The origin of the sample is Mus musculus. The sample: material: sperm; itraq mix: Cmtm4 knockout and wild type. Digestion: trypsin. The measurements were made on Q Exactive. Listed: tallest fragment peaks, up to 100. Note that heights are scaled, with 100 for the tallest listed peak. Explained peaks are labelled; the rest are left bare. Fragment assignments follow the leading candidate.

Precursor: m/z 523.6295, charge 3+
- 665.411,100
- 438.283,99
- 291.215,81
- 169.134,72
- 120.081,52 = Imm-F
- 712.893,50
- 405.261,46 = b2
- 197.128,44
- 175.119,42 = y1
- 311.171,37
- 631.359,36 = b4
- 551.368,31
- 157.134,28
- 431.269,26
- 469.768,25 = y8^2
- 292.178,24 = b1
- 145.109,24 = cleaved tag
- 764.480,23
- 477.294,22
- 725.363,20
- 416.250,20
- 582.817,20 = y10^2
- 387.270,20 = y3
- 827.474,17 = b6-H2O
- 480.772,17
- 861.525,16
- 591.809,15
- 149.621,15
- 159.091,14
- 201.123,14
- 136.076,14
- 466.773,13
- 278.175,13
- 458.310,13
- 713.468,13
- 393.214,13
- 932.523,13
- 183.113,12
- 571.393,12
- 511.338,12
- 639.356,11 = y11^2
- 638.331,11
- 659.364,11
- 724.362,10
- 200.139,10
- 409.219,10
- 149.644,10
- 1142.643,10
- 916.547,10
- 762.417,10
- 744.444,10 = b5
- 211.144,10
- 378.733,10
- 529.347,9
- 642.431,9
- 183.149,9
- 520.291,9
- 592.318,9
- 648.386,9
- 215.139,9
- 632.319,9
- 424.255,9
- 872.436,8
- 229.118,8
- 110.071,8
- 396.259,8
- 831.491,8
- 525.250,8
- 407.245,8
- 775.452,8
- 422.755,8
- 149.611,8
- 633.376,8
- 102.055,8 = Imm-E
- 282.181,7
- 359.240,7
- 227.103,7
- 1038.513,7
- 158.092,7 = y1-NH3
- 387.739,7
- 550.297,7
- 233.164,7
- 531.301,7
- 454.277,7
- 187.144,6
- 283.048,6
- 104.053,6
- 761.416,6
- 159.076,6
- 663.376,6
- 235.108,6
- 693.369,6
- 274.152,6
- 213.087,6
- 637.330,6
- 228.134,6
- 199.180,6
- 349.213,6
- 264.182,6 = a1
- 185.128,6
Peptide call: (itraq4)-FIPEITISDVLR + a sodium ion in place of a proton (+21.982 Da) (site open)
Posterior probability: 0.90
Protein: L-2-hydroxyglutarate dehydrogenase, mitochondrial (L2hgdh, Q91YP0) | Species: Mus musculus